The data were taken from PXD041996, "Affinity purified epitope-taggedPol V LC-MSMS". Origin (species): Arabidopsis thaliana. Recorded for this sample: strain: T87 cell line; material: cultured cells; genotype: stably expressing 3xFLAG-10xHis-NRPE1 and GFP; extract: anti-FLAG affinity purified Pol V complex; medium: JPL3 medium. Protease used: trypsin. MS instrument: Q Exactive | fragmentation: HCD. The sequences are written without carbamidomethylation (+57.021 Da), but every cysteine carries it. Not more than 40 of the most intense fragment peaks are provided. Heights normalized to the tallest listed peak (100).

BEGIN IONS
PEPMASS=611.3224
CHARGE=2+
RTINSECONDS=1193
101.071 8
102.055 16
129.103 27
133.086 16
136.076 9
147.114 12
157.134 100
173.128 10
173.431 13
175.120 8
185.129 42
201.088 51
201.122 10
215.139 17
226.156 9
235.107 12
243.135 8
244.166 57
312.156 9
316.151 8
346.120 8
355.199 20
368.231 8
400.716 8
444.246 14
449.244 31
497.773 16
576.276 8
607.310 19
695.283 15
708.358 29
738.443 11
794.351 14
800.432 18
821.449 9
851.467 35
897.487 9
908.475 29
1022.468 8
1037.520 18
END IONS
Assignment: ALESLTYAEPK, probability 99%
PTMs: none | Molecular formula: C55H88N12O19 | Calculated mass: 1220.6289 Da | Intensity explained: 69% | Neutral mass: 1220.630 Da | Order taken from the database: A1-L2, A8-E9
Assigned peaks: 102.06: Imm-E, 129.10: y1-H2O, 136.08: Imm-Y, 147.11: y1, 157.13: a2, 185.13: b2, 201.09: int. AE, 215.14: int. LT, 226.16: y2-H2O, 235.11: int. YA, 243.14: int. LE, 244.17: y2, 355.20: y3-H2O, 444.25: y4, 449.24: int. LTYA, 607.31: y5, 708.36: y6, 821.45: y7, 908.48: y8, 1037.52: y9
Another precursor seems to contribute: ISDLVCQMEK, charge 2, m/z 611.80; its peaks: 201.12: b2, 316.15: b3, 695.28: y5, 794.35: y6, 1022.47: y8